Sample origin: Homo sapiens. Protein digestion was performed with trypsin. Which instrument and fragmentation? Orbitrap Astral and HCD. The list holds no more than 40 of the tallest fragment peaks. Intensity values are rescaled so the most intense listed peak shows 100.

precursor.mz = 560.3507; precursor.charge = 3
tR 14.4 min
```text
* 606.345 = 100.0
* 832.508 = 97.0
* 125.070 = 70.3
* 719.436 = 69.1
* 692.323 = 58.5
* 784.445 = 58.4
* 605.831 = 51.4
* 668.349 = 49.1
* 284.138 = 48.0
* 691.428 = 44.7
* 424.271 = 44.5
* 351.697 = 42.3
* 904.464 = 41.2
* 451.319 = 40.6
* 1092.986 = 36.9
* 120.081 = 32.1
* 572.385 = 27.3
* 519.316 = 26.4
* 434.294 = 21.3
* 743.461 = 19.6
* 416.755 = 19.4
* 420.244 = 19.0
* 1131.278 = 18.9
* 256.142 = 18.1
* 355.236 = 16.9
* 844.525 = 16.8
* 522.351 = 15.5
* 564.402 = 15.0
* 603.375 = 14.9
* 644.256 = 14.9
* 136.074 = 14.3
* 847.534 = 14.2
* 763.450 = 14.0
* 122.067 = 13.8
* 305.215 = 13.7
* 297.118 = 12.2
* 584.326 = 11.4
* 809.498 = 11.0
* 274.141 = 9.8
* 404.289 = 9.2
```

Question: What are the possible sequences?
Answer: [TMTpro]-VDSLIPWIK[TMTpro]
Estimated confidence: almost certain, 99%

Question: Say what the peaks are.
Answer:
305.215,intact tag
404.289,b1
424.271,y4^2+
434.294,y1-NH3
451.319,y1
519.316,b2
564.402,y2
606.345,b3
691.428,a4
719.436,b4
832.508,b5
847.534,y4

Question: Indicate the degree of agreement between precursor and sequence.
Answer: theoretical_mz=560.3511; error=-0.7 ppm.

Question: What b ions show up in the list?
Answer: b1, b2, b3, b4 and b5.

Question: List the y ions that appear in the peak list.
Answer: y1, y2 and y4.

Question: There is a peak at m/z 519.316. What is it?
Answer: m/z 519.316 is labelled b2, which refers to the first 2 residues (VD), charge 1+.